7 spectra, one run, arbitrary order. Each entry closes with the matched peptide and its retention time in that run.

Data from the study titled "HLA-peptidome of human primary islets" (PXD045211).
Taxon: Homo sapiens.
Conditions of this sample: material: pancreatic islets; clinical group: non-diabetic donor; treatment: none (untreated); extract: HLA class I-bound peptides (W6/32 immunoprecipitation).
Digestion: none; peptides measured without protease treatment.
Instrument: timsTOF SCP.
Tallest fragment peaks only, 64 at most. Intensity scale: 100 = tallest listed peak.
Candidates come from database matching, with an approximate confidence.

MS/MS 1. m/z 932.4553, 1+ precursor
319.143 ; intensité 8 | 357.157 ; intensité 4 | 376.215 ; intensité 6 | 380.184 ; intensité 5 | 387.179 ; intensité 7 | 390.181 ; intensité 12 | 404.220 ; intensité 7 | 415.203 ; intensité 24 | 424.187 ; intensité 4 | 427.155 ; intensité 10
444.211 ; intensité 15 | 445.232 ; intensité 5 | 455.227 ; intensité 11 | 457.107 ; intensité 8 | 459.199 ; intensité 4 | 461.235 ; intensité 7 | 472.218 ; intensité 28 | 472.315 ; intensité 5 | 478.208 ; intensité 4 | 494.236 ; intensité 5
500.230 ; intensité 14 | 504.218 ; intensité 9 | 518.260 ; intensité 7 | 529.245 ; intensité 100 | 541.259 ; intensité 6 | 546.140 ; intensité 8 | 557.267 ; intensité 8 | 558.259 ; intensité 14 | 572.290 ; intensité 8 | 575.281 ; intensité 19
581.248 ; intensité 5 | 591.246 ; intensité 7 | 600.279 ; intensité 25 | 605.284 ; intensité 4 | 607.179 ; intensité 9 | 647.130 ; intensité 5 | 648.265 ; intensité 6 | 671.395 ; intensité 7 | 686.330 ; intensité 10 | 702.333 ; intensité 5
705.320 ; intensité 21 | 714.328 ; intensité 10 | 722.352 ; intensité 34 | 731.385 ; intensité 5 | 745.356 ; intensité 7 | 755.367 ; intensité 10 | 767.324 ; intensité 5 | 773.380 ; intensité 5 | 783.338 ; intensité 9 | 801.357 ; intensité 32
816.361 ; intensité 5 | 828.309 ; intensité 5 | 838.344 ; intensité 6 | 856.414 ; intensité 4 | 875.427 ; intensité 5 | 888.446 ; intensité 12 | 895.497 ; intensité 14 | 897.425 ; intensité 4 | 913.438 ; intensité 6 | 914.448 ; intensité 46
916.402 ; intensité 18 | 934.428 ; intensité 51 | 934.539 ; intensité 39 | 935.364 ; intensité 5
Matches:
1. (-17.03)-QVFGGGANSL 0.99
Peak identities:
ion	m/z
internal FGGG	319.143
y(4)	404.220
b(4)	415.203
y(5)-NH3	444.211
y(5)	461.235
b(5)	472.218
y(6)	518.260
b(6)	529.245
y(7)-H2O	557.267
y(7)-NH3	558.259
a(7)	572.290
y(7)	575.281
b(7)	600.279
a(8)	686.330
y(8)-NH3	705.320
b(8)	714.328
y(8)	722.352
b(9)-H2O	783.338
b(9)	801.357
p-H2O	914.448
Elution time: 60.8 minutes

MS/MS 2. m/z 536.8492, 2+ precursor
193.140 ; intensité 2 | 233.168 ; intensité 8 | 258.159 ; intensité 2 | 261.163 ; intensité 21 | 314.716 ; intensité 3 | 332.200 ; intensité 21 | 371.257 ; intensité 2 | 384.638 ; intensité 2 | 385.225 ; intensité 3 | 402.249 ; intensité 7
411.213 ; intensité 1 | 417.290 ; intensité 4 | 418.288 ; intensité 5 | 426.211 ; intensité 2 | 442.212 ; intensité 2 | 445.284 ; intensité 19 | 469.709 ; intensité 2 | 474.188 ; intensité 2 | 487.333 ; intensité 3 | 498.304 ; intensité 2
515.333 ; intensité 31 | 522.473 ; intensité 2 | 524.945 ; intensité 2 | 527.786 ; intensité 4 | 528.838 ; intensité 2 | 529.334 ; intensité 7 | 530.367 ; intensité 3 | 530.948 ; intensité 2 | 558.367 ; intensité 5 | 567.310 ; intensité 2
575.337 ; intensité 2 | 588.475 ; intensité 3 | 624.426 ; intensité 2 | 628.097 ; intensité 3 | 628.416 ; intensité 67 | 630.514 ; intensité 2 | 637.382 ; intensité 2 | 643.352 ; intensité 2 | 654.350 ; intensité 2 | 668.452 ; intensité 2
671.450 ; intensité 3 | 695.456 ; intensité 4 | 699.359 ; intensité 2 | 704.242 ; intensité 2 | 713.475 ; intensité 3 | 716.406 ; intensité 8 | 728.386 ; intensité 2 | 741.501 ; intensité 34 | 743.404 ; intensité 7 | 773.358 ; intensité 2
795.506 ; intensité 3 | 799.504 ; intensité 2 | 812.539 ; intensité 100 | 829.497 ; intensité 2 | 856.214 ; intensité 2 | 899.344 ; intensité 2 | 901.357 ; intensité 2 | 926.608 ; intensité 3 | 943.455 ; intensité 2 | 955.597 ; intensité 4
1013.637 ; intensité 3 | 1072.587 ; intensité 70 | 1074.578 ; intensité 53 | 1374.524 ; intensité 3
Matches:
1. FLAILLQRV 0.99
Peak identities:
ion	m/z
a(2)	233.168
b(2)	261.163
y(5)²⁺	314.716
b(3)	332.200
y(6)²⁺	371.257
y(3)-NH3	385.225
y(3)	402.249
a(4)	417.290
b(4)	445.284
y(4)-NH3	498.304
y(4)	515.333
a(5)	530.367
b(5)	558.367
y(5)	628.416
b(6)	671.450
y(6)	741.501
y(7)-NH3	795.506
b(7)	799.504
y(7)	812.539
b(8)	955.597
Elution time: 61.6 minutes

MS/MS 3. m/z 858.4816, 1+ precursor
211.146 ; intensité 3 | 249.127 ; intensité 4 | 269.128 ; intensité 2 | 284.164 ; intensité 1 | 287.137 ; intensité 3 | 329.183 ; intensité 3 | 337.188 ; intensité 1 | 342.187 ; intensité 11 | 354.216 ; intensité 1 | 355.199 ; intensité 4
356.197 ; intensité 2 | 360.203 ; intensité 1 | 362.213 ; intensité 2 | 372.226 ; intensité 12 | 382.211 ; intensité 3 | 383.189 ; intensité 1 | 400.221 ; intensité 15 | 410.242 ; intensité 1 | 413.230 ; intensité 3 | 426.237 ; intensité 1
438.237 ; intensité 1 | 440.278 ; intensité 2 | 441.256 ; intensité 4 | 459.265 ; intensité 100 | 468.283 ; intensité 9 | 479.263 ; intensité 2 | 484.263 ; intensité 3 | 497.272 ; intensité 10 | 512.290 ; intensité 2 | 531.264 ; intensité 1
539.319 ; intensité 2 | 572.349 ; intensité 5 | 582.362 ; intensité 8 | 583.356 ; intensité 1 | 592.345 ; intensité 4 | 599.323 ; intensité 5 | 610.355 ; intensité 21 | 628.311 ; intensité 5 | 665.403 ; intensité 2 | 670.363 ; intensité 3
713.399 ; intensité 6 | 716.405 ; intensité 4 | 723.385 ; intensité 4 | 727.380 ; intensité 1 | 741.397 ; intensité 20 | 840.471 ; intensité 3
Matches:
1. AASGLPLMV 0.99
Peak identities:
ion	m/z
internal LP	211.146
y(2)	249.127
b(4)-H2O	269.128
b(4)	287.137
internal ASGL	329.183
internal PLM	342.187
internal SGLP	355.199
internal SGLP iso1	356.197
y(3)	362.213
a(5)	372.226
b(5)-H2O	382.211
b(5)	400.221
y(4)-H2O	441.256
y(4)	459.265
b(6)-H2O	479.263
b(6)	497.272
y(5)	572.349
a(7)	582.362
a(7) iso1	583.356
b(7)-H2O	592.345
b(7)	610.355
a(8)	713.399
y(7)	716.405
b(8)-H2O	723.385
b(8)	741.397
p-H2O	840.471
Elution time: 60.0 minutes

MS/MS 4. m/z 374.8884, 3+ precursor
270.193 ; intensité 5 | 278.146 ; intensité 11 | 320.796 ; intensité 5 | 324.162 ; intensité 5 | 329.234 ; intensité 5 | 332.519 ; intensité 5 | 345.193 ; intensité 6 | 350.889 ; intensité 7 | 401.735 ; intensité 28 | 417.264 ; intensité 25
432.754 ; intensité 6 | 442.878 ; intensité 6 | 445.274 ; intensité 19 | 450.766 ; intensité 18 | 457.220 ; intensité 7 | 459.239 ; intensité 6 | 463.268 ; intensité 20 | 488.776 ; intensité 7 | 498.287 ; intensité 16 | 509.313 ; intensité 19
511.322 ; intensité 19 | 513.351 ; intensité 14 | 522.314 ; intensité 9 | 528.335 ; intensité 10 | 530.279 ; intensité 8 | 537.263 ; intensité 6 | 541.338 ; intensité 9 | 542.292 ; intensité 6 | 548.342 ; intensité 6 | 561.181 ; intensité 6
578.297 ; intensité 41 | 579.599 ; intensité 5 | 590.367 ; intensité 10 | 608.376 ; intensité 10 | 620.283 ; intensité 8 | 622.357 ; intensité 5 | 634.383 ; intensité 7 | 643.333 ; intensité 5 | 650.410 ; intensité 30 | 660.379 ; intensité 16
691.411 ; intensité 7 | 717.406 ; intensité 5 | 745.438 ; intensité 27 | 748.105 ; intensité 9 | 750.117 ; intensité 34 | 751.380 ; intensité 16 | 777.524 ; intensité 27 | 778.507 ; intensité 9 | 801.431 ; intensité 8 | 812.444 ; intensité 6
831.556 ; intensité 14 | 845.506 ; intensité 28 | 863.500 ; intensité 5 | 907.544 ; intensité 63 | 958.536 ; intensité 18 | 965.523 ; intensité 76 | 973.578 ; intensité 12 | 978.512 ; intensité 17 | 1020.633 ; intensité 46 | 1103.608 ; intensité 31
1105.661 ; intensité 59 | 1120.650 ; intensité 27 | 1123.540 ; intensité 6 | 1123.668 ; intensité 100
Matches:
1. RLFKDGKMK 0.99
Peak identities:
ion	m/z
b(2)	270.193
y(2)	278.146
y(6)-NH3²⁺	345.193
b(3)	417.264
y(4)	463.268
b(8)²⁺	488.776
b(4)-NH3	528.335
y(5)	578.297
b(5)	660.379
b(6)	717.406
b(7)	845.506
b(8)-H2O	958.536
Elution time: 0.5 minutes

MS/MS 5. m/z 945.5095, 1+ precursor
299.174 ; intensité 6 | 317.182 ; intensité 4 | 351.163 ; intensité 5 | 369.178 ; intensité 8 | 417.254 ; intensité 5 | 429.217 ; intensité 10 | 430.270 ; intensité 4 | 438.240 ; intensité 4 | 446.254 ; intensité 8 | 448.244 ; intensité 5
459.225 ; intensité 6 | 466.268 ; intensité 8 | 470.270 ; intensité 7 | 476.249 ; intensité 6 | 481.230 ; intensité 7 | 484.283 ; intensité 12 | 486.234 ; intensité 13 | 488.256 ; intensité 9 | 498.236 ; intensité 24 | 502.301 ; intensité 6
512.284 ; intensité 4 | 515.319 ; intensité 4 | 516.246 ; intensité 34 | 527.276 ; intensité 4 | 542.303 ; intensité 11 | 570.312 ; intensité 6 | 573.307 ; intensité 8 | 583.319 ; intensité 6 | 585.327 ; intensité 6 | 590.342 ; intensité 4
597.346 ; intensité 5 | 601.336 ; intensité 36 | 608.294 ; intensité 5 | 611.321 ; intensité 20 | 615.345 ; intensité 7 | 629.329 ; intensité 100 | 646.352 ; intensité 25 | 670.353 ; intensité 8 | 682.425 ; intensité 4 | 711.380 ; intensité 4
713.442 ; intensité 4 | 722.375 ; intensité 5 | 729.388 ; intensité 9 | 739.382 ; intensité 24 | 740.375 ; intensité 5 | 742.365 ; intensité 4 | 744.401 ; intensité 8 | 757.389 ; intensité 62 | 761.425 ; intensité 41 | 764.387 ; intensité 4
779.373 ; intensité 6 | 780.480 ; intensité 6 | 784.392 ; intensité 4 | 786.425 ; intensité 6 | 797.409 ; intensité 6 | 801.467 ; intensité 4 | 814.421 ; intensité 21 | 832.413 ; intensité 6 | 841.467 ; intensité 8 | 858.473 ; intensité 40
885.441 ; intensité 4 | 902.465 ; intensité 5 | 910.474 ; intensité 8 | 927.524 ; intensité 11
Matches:
1. SPPSFLQGL 0.99
Peak identities:
ion	m/z
y(3)-H2O	299.174
y(3)	317.182
b(4)-H2O	351.163
b(4)	369.178
internal PPSF	429.217
y(4)	430.270
internal SFLQ	476.249
a(5)	488.256
b(5)-H2O	498.236
b(5)	516.246
internal PPSFL	542.303
internal PSFLQ	573.307
a(6)	601.336
b(6)-H2O	611.321
b(6)	629.329
y(6)-H2O	646.352
internal PPSFLQ	670.353
a(7)	729.388
b(7)-H2O	739.382
b(7)-H2O iso1	740.375
y(7)-NH3	744.401
b(7)	757.389
y(7)	761.425
y(8)	858.473
Elution time: 61.2 minutes

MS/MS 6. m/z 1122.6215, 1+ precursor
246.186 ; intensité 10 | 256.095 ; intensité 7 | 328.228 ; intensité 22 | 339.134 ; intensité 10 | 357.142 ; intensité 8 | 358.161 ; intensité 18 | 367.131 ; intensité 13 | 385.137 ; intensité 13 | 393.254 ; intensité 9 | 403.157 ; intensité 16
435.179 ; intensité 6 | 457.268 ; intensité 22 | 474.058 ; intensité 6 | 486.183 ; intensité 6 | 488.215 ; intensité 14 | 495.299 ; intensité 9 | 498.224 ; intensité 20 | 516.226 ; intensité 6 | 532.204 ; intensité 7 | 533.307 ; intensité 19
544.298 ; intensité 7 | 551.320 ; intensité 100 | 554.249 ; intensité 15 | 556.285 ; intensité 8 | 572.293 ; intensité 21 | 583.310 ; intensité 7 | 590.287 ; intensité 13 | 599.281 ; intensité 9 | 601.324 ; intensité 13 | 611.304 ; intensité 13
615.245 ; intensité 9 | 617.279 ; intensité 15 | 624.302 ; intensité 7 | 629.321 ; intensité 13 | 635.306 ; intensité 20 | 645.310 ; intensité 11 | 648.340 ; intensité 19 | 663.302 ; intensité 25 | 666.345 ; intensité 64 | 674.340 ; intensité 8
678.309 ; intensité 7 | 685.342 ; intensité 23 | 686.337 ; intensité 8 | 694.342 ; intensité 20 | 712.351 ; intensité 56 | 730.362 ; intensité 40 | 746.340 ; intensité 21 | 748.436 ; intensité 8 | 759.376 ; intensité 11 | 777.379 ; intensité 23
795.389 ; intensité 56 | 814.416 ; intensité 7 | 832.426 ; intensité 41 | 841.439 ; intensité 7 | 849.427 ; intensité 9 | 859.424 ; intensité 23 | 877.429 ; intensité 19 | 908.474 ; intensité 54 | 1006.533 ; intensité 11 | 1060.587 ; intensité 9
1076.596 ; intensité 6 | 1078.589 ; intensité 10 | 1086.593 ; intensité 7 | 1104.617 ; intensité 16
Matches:
1. TLLEDGTFKV 0.99
Peak identities:
ion	m/z
y(2)	246.186
b(3)	328.228
internal LED	358.161
y(3)	393.254
b(4)	457.268
y(5)-H2O	533.307
a(5)	544.298
y(5)	551.320
b(5)	572.293
a(6)	601.324
b(6)-H2O	611.304
b(6)	629.321
y(6)-H2O	648.340
y(6)	666.345
b(7)-H2O	712.351
b(7)	730.362
y(7)-H2O	777.379
y(7)	795.389
a(8)	849.427
b(8)-H2O	859.424
b(8)	877.429
y(8)	908.474
p-H2O	1104.617
Elution time: 48.4 minutes

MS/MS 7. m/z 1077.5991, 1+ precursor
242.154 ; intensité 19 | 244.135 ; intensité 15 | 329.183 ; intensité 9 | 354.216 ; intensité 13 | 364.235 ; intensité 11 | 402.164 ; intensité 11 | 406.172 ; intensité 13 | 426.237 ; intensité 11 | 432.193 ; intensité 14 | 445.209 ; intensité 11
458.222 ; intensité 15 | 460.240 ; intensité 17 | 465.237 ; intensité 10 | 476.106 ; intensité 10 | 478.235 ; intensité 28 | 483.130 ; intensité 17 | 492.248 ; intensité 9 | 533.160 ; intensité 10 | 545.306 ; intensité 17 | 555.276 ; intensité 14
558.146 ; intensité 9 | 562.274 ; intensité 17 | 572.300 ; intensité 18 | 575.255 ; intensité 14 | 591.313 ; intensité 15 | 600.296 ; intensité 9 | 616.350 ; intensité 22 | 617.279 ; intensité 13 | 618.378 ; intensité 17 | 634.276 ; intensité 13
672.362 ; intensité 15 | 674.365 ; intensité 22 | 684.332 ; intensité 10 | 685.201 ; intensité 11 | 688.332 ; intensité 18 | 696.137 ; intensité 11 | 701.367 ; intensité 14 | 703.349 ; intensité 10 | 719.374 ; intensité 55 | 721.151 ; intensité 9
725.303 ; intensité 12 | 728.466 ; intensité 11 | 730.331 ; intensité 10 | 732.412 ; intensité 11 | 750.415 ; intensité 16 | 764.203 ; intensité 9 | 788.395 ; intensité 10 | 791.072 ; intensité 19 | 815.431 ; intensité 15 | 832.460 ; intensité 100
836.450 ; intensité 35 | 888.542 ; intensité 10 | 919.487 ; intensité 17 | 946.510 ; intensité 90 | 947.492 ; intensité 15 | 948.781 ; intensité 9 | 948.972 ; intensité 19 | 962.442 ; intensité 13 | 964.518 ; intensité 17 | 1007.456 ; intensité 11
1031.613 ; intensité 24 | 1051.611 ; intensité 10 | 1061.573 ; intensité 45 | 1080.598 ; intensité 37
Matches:
1. IQSDKFLNL 0.99
Peak identities:
ion	m/z
b(2)	242.154
b(3)	329.183
internal SDKF	478.235
b(5)-NH3	555.276
b(5)	572.300
b(6)-H2O	701.367
b(6)	719.374
y(6)-NH3	732.412
b(7)-NH3	815.431
b(7)	832.460
y(7)	836.450
b(8)	946.510
y(8)-NH3	947.492
y(8)	964.518
Elution time: 45.3 minutes